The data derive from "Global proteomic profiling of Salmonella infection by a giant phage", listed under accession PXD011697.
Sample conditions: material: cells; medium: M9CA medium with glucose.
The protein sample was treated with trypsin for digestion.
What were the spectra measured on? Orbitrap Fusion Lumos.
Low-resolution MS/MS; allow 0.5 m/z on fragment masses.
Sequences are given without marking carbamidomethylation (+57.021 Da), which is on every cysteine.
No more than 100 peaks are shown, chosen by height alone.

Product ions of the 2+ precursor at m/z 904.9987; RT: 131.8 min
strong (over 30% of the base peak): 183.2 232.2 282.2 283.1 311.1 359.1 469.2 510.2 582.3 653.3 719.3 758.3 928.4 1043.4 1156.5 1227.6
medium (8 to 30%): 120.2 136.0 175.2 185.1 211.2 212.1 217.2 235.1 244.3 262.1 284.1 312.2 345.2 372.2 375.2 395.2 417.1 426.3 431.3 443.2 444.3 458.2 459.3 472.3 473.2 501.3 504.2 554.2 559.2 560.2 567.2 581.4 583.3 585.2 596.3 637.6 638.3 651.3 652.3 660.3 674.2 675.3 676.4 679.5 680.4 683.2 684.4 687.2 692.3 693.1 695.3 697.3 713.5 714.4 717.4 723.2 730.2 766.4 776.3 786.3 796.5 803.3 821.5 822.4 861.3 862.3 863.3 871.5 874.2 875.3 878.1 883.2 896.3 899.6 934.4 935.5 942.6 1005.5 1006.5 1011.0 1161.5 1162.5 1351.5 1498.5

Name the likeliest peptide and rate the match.
[Gln->pyro-Glu]-QFIPLAIDGLAQDVLGR
Certainty: 0.99
Could also be: none

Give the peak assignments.
120.2 imm. F, 175.2 y(1), 232.2 y(2), 345.2 y(3), 372.2 b(3), 426.3 y(4)-H2O, 444.3 y(4), 469.2 b(4), 554.2 a(5), 559.2 y(5), 582.3 b(5), 583.3 b(5) isotope, 653.3 b(6), 687.2 y(6), 719.3 y(14)++, 758.3 y(7), 766.4 b(7), 871.5 y(8), 928.4 y(9), 1043.4 y(10), 1156.5 y(11), 1227.6 y(12)

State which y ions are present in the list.
y1, y2, y3, y4, y5, y6, y7, y8, y9, y10, y11, y12 and y14.

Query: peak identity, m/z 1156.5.
The annotation at m/z 1156.5 is y(11), which stands for the last 11 residues (IDGLAQDVLGR), charge 1+.

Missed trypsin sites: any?
Missed sites: 0.